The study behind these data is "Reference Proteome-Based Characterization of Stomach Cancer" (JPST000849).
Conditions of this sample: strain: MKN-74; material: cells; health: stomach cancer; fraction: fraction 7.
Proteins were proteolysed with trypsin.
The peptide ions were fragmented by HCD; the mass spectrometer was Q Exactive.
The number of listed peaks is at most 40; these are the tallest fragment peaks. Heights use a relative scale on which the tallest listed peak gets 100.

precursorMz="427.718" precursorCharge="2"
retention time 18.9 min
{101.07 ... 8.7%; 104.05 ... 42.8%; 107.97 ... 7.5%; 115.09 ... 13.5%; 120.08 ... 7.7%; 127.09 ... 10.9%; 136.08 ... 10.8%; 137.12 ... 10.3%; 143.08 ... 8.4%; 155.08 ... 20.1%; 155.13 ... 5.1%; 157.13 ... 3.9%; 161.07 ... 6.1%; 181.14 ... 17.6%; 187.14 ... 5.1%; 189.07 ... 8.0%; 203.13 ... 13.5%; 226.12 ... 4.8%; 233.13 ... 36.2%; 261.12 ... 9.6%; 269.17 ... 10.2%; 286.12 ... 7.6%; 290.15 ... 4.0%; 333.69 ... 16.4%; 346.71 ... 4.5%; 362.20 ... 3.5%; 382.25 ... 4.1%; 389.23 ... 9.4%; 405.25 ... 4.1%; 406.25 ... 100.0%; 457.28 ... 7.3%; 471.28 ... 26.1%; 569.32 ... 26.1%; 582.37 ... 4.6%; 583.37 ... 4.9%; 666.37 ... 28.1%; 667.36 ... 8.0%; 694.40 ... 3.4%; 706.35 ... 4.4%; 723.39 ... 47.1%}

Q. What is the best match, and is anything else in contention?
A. MGPYPQR[+6.0201]
Probability correct: 0.99
Other contenders: n/a

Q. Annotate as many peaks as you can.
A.
181.14: y1
406.25: y3
569.32: y4
666.37: y5
333.69: y5²⁺
723.39: y6
362.20: y6²⁺
189.07: b2
286.12: b3
389.23: y3-NH3
161.07: a2
127.09: int(GP-CO)
155.08: int(GP)
226.12: int(PQ)
233.13: int(PY-CO)
261.12: int(PY)
101.07: Imm-Q
104.05: Imm-M
136.08: Imm-Y